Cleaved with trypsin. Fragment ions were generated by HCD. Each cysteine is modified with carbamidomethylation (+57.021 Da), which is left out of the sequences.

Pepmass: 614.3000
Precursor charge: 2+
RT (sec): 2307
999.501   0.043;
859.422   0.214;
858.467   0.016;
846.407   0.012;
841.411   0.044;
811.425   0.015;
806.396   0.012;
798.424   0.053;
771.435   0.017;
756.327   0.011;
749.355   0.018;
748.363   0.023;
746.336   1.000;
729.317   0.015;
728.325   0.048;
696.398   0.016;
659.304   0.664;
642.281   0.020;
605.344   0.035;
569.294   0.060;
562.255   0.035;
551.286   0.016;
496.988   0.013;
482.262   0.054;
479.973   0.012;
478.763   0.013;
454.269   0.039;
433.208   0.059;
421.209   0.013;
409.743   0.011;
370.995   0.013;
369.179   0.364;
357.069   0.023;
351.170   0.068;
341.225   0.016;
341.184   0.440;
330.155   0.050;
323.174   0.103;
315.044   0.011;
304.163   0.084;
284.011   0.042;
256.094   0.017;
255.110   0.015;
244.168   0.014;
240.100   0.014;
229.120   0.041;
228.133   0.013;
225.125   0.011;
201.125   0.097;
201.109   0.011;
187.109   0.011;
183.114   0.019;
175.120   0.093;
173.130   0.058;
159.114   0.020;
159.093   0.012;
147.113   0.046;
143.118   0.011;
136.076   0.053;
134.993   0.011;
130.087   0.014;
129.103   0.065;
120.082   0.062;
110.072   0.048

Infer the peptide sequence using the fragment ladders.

The neutral mass calculated from the precursor m/z 614.3000 and charge 2+ is 1226.585 Da.

y-ion ladder, read starting at the C-terminus, from H2O plus a proton (19.018):
y1 175.120: +156.102 = R
y2 304.163: +129.043 = E
y3 433.208: +129.045 = E
y4 562.255: +129.047 = E
y5 659.304: +97.049 = P
y6 746.336: +87.032 = S
y7 859.422: +113.086 = L/I
What is left from the last y ion to MH+: 368.17 = a gap, not read here

From a start of one proton (1.007), the b ions read from the N-terminal end:
b 256.094: +255.087 = a gap, not read here
b 369.179: +113.085 = L/I
b 482.262: +113.083 = L/I
b 569.294: +87.032 = S

Putting the steps together: {255.087}LLSPEEER. This is not a full sequence. I and L are not distinguished.

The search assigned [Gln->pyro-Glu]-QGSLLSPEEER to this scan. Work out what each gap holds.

Gap 255.087 -> [Gln->pyro-Glu]-QGS (255.086)
Its calculated mass is 1226.578 Da, and the precursor gives 1226.585.

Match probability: 99%
Fragment matches: {"int(SL-CO)": 173.130, "y1": 175.120, "int(SL-H2O)": 183.114, "int(SL)": 201.125, "b3": 256.094, "y2": 304.163, "y5²⁺": 330.155, "a4": 341.184, "b4-H2O": 351.170, "b4": 369.179, "y7-H2O²⁺": 421.209, "y3": 433.208, "a5": 454.269, "b5": 482.262, "b6-H2O": 551.286, "y4": 562.255, "b6": 569.294, "y5-NH3": 642.281, "y5": 659.304, "y6-H2O": 728.325, "y6": 746.336, "y7-H2O": 841.411, "y7": 859.422}